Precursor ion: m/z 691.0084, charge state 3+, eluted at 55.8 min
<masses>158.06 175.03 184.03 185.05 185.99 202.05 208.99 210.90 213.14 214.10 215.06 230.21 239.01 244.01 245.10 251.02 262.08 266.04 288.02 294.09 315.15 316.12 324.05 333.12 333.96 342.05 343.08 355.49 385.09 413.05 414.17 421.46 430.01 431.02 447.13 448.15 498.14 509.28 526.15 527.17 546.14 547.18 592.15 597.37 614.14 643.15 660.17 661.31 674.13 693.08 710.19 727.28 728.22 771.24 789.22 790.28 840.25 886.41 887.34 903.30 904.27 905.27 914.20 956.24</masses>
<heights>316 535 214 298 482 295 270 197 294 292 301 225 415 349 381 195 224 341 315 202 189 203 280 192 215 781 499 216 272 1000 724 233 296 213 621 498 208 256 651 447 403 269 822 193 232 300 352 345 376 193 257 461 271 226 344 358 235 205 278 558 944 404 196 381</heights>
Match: FGHAISNLDNVNENVNASR
Confidence: 99%
Elemental formula: C86H135N29O31
Mass error: +7.5 ppm
Share of listed intensity explained: 35%
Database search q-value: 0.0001
Source protein: Flagellin B (flaB, P0C6C4)
Neutral mass: 2070.003 Da
Peaks accounted for: 175.03 [y1+]; 262.08 [y2+]; 324.05 [b3-H2O+]; 333.12 [y3+]; 342.05 [b3+]; 385.09 [a4+]; 413.05 [b4+]; 447.13 [y4+]; 498.14 [a5+]; 526.15 [b5+]; 546.14 [y5+]; 660.17 [y6+]; 710.19 [b7-NH3+]; 727.28 [b7+]; 728.22 [b7+ isotope]; 771.24 [y7-H2O+]; 789.22 [y7+]; 840.25 [b8+]; 903.30 [y8+]

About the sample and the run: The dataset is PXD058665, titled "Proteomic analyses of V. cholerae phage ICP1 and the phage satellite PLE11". Species in the dataset: Vibrio cholerae O1 biovar El Tor str. N16961 and Vibrio phage ICP1_2006_E. Conditions of this sample: strain: ICP1_2006_Dha_E deltaCRISPR deltacas2-3; material: purified ICP1 virions; genotype: PLE-negative host; treatment: infection with ICP1_2006_Dha_E deltaCRISPR deltacas2-3 at MOI 2.5. Digested with trypsin. Acquisition: HCD on Orbitrap Fusion Lumos. MS2 resolution: low (0.5 m/z tolerance).